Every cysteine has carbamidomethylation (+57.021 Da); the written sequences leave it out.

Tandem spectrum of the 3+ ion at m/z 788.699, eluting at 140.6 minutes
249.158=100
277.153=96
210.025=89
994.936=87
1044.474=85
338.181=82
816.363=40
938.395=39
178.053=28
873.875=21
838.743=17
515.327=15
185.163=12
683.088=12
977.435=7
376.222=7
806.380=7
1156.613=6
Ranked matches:
1) YLVLEN[+0.9840]GYRYDGNPGQADYR, 90%
Elemental formula: C105H150N28O35; Bond coverage: 8 of 19; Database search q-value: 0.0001; Stretches of unproven order: Y1-L2, G7-D11, G12-N13, P14-D18, Y19-R20
Fragment matches: {"338.181": "y2", "806.380": "y7", "977.435": "y9", "816.363": "y14²⁺", "873.875": "y15²⁺", "938.395": "y16²⁺", "994.936": "y17²⁺", "1044.474": "y18²⁺", "277.153": "b2", "376.222": "b3", "249.158": "a2"}

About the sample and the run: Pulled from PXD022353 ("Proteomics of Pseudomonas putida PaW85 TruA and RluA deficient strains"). The sample analysed here came from Pseudomonas putida KT2440. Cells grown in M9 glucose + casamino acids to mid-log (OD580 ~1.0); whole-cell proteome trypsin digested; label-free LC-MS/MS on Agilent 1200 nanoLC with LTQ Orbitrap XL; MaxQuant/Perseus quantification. Recorded for this sample: strain: PaW85 (KT2440 isogenic); material: whole cells; genotype: wild type; medium: M9 glucose + casamino acids; time: mid-log phase. Protease for the digest: trypsin. The spectra were recorded on LTQ Orbitrap XL.